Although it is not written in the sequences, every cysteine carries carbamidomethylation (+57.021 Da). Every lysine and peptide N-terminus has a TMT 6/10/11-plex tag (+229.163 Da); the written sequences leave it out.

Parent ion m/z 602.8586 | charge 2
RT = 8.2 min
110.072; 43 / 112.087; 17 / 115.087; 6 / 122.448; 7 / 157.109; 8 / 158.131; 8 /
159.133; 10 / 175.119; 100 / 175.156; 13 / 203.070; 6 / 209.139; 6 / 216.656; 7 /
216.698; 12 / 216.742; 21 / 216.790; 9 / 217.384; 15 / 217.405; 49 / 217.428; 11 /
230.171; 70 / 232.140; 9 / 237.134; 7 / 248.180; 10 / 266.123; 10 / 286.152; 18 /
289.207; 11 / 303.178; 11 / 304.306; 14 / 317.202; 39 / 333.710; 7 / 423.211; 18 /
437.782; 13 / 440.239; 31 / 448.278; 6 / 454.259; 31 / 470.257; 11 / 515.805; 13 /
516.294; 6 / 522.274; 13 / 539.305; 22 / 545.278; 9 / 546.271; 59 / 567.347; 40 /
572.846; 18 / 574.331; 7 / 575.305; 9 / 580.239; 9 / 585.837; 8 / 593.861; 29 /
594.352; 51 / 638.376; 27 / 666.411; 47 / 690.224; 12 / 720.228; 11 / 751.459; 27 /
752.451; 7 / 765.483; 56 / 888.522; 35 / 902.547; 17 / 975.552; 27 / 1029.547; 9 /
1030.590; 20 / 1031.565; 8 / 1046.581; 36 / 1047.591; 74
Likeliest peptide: SHLVVHQR
Posterior probability: 99%
Molecular formula: C50[13C]4H90N17[15N]O13 | Precursor error: -1.1 ppm | Explained intensity: 60% | Bonds covered: 7 of 7 | Observed mass: 1203.703 Da | Residues the ladder does not order: none
Peak annotations: 175.119 -> y1 | 303.178 -> y2 | 440.239 -> y3 | 539.305 -> y4 | 638.376 -> y5 | 751.459 -> y6 | 888.522 -> y7 | 317.202 -> b1 | 454.259 -> b2 | 567.347 -> b3 | 666.411 -> b4 | 333.710 -> b4++ | 765.483 -> b5 | 902.547 -> b6 | 1030.590 -> b7 | 515.805 -> b7++ | 157.109 -> y1-H2O | 286.152 -> y2-NH3 | 423.211 -> y3-NH3 | 522.274 -> y4-NH3 | 289.207 -> a1 | 593.861 -> p-H2O++ | 594.352 -> p-NH3++ | 209.139 -> internal-VH-CO | 237.134 -> internal-VH | 266.123 -> internal-HQ | 110.072 -> H immonium | 112.087 -> R-NH3 immonium | 230.171 -> whole tag

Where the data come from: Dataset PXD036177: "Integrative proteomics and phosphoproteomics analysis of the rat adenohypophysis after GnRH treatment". The sample under study is from Rattus norvegicus. Conditions of this sample: material: adenohypophysis; multiplexed conditions: negative control and GnRH (gonadorelin) treated. The peptides result from digestion with trypsin. Spectra from Q Exactive HF, fragmentation method HCD.